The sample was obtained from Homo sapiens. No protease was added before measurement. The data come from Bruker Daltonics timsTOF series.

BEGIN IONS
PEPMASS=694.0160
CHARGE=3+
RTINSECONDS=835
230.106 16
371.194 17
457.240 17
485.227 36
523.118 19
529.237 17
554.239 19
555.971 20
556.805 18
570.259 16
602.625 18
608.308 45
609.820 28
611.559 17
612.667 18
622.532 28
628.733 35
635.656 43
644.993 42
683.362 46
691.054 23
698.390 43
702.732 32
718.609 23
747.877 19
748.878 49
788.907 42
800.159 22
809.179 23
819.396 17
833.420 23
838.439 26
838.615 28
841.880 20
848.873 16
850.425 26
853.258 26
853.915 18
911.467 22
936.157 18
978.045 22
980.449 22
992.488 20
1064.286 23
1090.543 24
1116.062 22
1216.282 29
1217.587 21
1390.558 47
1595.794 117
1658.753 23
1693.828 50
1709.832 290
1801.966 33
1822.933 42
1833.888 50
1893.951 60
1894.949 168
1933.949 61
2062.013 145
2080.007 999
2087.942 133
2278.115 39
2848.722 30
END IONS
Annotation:
m/z 1090.543: y9
m/z 609.820: y10++ +K
m/z 683.362: y11++ +F
m/z 747.877: y12++ +E
m/z 1595.794: y13 +T
m/z 1709.832: y14 +N
m/z 1822.933: y15 +I
m/z 608.308: y15+++
m/z 1893.951: y16 +A
m/z 371.194: b4
m/z 485.227: b5 +N
m/z 788.907: b14++
m/z 1833.888: b16 +EK
m/z 230.106: a3
m/z 457.240: a5
m/z 2080.007: precursor
Best hit: ADAINTEFKNTRTNEKVE
Confidence: 0.99
PTMs: none
Molecular formula: C87H142N26O33
Precursor mass error: +1.4 ppm
Matched intensity: 53%
Protein's organism: Homo sapiens
Residues the ladder does not order: A1-D2, N10-N14, E15-K16, V17-E18